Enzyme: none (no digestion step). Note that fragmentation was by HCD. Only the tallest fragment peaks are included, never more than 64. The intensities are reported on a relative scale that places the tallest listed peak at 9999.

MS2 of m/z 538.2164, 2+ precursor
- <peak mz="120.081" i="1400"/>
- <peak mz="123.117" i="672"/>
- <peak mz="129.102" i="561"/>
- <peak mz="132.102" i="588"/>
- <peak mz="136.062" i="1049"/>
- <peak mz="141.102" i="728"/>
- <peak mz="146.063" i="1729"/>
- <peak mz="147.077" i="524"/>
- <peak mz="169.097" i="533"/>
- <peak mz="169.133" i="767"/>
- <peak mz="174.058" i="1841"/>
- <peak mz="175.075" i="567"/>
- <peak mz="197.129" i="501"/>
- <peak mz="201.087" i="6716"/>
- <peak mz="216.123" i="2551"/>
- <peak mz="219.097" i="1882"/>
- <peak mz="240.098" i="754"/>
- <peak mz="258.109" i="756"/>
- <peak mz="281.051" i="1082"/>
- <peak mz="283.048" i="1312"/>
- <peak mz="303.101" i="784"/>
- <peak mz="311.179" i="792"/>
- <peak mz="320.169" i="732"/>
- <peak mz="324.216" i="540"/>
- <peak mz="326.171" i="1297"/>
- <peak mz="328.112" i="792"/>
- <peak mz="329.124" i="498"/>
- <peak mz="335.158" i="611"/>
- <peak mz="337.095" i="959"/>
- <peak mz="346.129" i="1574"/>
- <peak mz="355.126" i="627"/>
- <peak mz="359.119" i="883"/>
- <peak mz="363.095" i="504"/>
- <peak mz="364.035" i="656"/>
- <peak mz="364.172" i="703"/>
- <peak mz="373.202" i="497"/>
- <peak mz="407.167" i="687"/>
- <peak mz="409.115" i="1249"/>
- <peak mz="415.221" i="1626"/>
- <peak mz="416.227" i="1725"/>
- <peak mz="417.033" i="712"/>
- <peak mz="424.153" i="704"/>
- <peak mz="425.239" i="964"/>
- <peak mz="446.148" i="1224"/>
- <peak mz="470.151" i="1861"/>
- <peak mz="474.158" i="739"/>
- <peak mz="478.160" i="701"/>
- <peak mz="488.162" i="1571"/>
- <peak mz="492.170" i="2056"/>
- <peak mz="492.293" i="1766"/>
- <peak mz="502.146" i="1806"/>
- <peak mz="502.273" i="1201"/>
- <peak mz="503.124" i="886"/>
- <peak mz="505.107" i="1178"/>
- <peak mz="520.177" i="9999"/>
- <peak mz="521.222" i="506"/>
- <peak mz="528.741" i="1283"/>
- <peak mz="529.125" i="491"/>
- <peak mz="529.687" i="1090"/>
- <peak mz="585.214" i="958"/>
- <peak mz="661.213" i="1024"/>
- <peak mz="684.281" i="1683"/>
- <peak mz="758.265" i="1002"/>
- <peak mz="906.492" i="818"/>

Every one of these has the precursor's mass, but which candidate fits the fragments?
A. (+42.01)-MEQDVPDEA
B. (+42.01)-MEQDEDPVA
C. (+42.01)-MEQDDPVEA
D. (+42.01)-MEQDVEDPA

The peptide is (+42.01)-MEQDDPVEA (C). Match counts for b and y ions: 3 for A, 2 for B, 6 for C and 2 for D.

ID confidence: 99%
Fragment annotation: 219.10 is y2; 415.22 is y4; 174.06 is b1; 303.10 is b2; 661.21 is b5; 758.27 is b6; 201.09 is y2-H2O; 146.06 is a1; 326.17 is int. PVE; 328.11 is int. DDP; 359.12 is int. QDD; 488.16 is int. EQDD